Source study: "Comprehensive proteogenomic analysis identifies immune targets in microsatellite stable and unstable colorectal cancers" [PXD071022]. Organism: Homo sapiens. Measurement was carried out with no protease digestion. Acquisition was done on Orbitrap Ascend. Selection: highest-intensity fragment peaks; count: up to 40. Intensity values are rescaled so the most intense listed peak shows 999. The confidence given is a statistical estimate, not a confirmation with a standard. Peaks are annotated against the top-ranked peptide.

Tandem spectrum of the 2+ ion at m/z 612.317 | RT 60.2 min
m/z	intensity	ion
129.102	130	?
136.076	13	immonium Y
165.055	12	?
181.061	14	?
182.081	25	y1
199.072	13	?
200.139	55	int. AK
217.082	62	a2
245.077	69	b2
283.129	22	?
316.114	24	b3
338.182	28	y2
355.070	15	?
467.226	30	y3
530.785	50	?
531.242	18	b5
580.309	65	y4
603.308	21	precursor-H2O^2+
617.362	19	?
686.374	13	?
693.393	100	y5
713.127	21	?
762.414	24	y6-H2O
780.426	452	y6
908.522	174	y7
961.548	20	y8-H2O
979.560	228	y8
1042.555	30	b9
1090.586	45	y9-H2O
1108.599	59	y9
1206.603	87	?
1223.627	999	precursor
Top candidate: DEAKSLIERY 0.99
Modified residues: none
Elemental formula: C53H86N14O19
Explained intensity: 87%
Bonds covered: 9 of 9
Neutral mass: 1222.619 Da
Order not shown by the fragments: none